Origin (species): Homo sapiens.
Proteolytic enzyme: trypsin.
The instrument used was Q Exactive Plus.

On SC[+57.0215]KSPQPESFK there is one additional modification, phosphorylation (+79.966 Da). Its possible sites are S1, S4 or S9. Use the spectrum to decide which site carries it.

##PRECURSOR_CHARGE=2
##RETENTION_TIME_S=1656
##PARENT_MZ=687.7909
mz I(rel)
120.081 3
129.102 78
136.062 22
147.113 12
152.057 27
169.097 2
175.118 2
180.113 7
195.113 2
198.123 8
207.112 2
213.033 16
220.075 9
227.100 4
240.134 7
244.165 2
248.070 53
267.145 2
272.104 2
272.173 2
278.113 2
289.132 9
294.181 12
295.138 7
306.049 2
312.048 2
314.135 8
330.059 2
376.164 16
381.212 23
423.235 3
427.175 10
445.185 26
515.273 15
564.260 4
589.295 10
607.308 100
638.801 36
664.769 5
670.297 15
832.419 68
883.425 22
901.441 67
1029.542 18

The modification sits at S4, so the peptide is SC[+57.0215]KS[+79.9663]PQPESFK. S4 accounts for b2+ at 248.070, b3+ at 376.164 and y9++ at 564.260, which S1 cannot do. It is S4, and not S9, that fits y3+ at 381.212, y5+ at 607.308 and y7+ at 832.419.

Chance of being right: 99%
Labelled peaks: 147.113 y1+ +K, 294.181 y2+ +F, 381.212 y3+ +S, 607.308 y5+ +PE, 832.419 y7+ +PQ, 564.260 y9++ +KS[+79.9663], 248.070 b2+ +SC[+57.0215], 376.164 b3+ +K, 129.102 y1-H2O+, 589.295 y5-H2O+, 901.441 y8-H3PO4+, 1029.542 y9-H3PO4+, 515.273 y9-H3PO4++, 445.185 b4-H3PO4+, 670.297 b6-H3PO4+, 220.075 a2+, 638.801 parent-H3PO4++, 227.100 internal-PE, 289.132 internal-C[+57.0215]K, 314.135 internal-PES, 120.081 immonium F